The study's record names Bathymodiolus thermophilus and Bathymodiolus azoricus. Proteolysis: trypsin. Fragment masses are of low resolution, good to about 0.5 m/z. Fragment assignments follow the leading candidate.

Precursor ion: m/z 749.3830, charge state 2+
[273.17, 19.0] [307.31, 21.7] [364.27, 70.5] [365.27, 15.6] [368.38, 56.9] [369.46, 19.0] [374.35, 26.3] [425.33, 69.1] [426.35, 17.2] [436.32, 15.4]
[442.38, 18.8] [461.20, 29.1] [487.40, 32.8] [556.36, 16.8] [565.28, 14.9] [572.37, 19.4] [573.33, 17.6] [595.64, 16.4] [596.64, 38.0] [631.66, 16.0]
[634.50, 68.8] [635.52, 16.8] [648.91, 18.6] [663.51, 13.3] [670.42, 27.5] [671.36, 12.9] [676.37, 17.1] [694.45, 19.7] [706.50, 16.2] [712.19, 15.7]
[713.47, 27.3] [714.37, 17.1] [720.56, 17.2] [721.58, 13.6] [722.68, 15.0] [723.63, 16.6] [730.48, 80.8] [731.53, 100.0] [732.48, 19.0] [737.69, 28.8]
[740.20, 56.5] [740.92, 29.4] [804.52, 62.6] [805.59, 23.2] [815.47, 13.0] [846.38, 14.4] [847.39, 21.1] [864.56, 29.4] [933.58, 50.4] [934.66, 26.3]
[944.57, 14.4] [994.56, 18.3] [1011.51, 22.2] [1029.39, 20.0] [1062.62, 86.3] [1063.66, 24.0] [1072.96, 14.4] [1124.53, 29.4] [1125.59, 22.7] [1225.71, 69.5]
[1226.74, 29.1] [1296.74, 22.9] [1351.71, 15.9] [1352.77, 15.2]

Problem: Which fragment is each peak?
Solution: 374.35: y3 | 487.40: y4 | 634.50: y5 | 804.52: y7 | 933.58: y8 | 1062.62: y9 | 1225.71: y10 | 1296.74: y11 | 648.91: y11^2 | 273.17: b3 | 436.32: b4 | 565.28: b5 | 694.45: b6 | 864.56: b8 | 1011.51: b9 | 1124.53: b10 | 1351.71: b12 | 730.48: y6-NH3 | 676.37: b6-H2O | 846.38: b8-H2O | 847.39: b8-NH3 | 994.56: b9-NH3 | 740.20: prec-H2O^2 | 635.52: y5+i | 805.59: y7+i | 934.66: y8+i | 1063.66: y9+i | 1125.59: b10+i | 1226.74: y10+i | 1352.77: b12+i

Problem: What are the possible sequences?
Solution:
1) NSAYEEGLFLNLK: 99%

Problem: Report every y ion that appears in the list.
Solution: y3, y4, y5, y7, y8, y9, y10 and y11.

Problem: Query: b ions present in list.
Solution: b3, b4, b5, b6, b8, b9, b10 and b12.